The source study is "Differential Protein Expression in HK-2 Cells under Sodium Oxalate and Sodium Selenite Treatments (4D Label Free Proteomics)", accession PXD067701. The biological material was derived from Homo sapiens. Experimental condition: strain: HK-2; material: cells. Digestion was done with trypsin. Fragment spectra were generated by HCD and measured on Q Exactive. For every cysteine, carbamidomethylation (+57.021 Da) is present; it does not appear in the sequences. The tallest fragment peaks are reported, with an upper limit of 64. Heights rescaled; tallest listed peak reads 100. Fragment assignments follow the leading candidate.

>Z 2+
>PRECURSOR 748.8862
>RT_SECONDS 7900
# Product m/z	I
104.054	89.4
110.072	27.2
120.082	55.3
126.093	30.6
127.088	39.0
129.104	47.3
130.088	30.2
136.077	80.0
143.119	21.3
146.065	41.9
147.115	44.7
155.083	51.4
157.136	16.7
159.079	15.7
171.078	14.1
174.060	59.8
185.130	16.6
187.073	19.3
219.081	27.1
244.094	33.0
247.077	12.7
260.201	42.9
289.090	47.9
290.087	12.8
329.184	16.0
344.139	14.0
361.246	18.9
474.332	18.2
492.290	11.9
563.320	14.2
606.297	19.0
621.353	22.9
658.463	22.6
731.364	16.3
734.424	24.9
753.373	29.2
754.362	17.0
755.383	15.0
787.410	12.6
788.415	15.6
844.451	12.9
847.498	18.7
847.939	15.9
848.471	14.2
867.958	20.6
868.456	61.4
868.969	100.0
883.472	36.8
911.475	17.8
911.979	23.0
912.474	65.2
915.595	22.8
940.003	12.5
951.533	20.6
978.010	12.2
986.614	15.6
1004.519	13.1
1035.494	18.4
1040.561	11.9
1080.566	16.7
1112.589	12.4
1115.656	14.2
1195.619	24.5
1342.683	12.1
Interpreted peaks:
mz,ion
147.115,y1
260.201,y2
492.290,y4
563.320,y5
951.533,y8
1080.566,y9
1195.619,y10
1342.683,y11
155.083,b2
129.104,y1-H2O
130.088,y1-NH3
127.088,a2
104.054,imm(M)
120.082,imm(F)
Leading candidate: GPFDEFQIATMLK
Confidence: 99%
Elemental formula: C69H105N15O20S
Bonds covered: 8 of 12
Species: Homo sapiens
Order not fixed by the main ion series: G1-P2, F6-I8, T10-M11